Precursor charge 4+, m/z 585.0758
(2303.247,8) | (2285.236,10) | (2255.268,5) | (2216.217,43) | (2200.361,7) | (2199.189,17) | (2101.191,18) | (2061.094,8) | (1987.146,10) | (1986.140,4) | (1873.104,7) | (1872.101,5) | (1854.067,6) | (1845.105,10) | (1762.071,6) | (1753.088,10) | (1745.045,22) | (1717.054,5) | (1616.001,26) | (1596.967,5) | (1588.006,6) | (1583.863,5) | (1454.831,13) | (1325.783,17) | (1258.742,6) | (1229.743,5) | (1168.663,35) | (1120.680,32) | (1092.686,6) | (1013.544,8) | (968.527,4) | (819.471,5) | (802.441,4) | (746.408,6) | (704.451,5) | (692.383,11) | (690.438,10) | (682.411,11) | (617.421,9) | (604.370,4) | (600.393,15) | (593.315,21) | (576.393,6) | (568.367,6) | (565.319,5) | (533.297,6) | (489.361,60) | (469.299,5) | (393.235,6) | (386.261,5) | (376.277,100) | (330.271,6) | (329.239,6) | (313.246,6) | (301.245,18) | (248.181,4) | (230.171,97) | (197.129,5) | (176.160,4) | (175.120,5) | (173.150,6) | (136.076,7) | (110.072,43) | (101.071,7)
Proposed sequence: [TMT6plex]-VM[Oxidation]GVNHEK[TMT6plex]YDNSLK[TMT6plex] (secure, 98%)
Modifications: a TMT 6/10/11-plex tag on the N-terminus, oxidation on M2, a TMT 6/10/11-plex tag on K8 and a TMT 6/10/11-plex tag on K14 | Chemical formula: C94[13C]12H172N23[15N]3O30S | Precursor error: -1.1 ppm | Share of listed intensity explained: 48% | Cleavages seen: 10 of 13 | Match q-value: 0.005 | Protein match: Glyceraldehyde-3-phosphate dehydrogenase (GAPDH, P04406) | Precursor neutral mass: 2336.274 Da | Termini: one end was not made by the enzyme | Order taken from the database: M2-G3, V4-N5, Y9-D10
Peak assignments:
376.277 y1 +K[TMT6plex]
489.361 y2 +L
576.393 y3 +S
690.438 y4 +N
968.527 y6 +YD
1325.783 y7 +K[TMT6plex]
1454.831 y8 +E
329.239 b1 +[TMT6plex]-V
533.297 b3 +M[Oxidation]G
746.408 b5 +VN
469.299 b3-CH4SO
568.367 b4-CH4SO
682.411 b5-CH4SO
819.471 b6-CH4SO
1583.863 b10-CH4SO
301.245 a1
110.072 H immonium
136.076 Y immonium
230.171 cleaved tag

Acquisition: The sample was sourced from Homo sapiens. Experimental condition: strain: iPSC line with NKX2-1 GFP and SFTPC tdTomato reporters; material: iPSC-derived alveolar epithelial type 2 cells; genotype: doxycycline-inducible KRAS G12D in AAVS1; extract: whole proteome; tmt mix: doxycycline vs vehicle. Protein cleavage by trypsin. The experiment used Q Exactive HF-X as its mass spectrometer. Where isotope peaks gave a fragment's charge, it was converted to its singly charged m/z.